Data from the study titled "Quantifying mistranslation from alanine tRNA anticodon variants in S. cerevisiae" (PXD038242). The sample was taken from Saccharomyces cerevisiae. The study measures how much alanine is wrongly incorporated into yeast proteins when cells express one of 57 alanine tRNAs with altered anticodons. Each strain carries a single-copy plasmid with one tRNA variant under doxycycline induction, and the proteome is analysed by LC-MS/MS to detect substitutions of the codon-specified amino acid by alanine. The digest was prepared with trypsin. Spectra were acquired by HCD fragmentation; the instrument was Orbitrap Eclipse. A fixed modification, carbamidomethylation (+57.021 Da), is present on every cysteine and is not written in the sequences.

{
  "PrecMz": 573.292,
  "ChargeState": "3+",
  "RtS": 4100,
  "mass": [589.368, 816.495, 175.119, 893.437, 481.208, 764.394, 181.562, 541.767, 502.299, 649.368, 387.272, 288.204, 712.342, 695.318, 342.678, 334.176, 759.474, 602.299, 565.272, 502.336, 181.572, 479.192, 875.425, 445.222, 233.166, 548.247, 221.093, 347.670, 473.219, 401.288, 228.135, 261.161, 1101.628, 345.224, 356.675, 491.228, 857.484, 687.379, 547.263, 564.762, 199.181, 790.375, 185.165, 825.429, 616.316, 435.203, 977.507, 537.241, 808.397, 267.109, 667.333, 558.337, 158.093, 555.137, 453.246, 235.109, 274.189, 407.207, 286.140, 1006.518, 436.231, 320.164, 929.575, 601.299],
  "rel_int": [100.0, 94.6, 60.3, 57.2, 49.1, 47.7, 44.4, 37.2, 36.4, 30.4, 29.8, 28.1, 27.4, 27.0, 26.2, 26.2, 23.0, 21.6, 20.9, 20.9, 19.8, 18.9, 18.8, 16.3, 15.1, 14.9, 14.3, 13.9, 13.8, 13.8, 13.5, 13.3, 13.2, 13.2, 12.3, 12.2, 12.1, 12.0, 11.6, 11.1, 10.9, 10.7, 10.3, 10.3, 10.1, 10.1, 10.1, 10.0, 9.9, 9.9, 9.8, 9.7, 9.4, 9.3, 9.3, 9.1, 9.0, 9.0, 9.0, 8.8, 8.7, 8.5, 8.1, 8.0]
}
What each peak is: 175.119 [y1 +R] | 274.189 [y2 +V] | 387.272 [y3 +L] | 502.299 [y4 +D] | 649.368 [y5 +F] | 764.394 [y6 +D] | 893.437 [y7 +E] | 1006.518 [y8 +L] | 436.231 [b3 +QK(ac)H] | 565.272 [b4 +E] | 712.342 [b5 +F] | 356.675 [b5^2] | 825.429 [b6 +L] | 158.093 [y1-17] | 875.425 [y7-18] | 547.263 [b4-18] | 548.247 [b4-17] | 695.318 [b5-17] | 347.670 [b5-18^2] | 808.397 [b6-17]
Top candidate: QK(ac)HEFLEDFDLVR
Reliability: 95%
Runners-up: none in contention
PTMs: acetylation on K2
Elemental formula: C78H116N20O24
Monoisotopic mass: 1716.8471 Da
Matched intensity: 35%
Source protein: Structural maintenance of chromosomes protein 2 (SMC2, P38989)
Location: 938-950
Organism: Saccharomyces cerevisiae